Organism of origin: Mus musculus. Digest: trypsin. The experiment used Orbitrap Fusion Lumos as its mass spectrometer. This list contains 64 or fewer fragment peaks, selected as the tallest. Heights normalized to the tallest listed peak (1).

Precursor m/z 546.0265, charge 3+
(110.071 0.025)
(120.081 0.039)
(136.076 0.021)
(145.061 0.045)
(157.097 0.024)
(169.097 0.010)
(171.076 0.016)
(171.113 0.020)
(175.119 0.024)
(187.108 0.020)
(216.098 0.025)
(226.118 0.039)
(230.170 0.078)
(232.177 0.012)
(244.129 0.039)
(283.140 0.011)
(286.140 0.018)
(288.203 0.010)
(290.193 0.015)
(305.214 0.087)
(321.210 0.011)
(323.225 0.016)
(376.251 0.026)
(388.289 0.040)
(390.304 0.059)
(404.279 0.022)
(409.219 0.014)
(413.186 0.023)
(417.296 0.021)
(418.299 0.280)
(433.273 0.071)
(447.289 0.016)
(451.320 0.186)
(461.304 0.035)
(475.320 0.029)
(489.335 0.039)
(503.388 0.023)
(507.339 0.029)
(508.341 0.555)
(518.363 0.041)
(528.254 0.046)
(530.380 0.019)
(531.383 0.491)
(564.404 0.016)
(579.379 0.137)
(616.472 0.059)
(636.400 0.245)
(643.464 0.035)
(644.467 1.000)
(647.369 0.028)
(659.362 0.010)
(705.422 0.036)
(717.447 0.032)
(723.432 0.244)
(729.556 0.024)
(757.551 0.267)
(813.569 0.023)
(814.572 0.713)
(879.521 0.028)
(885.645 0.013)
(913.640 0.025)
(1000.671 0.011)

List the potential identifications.
[TMTpro]-LLLIGVSGAGK[TMTpro] (99%)

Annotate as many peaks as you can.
[(145.061, "internal SG"), (157.097, "internal GV"), (169.097, "internal VS-H2O"), (171.113, "internal IG"), (187.108, "internal VS"), (216.098, "internal SGA"), (226.118, "internal GVS-H2O"), (244.129, "internal GVS"), (290.193, "y3^2"), (305.214, "cleaved tag"), (390.304, "a1"), (418.299, "b1"), (451.320, "y1"), (503.388, "a2"), (508.341, "y2"), (531.383, "b2"), (579.379, "y3"), (616.472, "a3"), (636.400, "y4"), (644.467, "b3"), (705.422, "y5-H2O"), (723.432, "y5"), (729.556, "a4"), (757.551, "b4"), (814.572, "b5"), (879.521, "y7"), (885.645, "a6"), (913.640, "b6"), (1000.671, "b7")]

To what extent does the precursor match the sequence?
Calculated m/z 546.0266 implies an error of -0.2 ppm.

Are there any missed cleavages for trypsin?
No, none.

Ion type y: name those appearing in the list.
y1, y2, y3, y4, y5 and y7.

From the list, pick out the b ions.
b1, b2, b3, b4, b5, b6 and b7.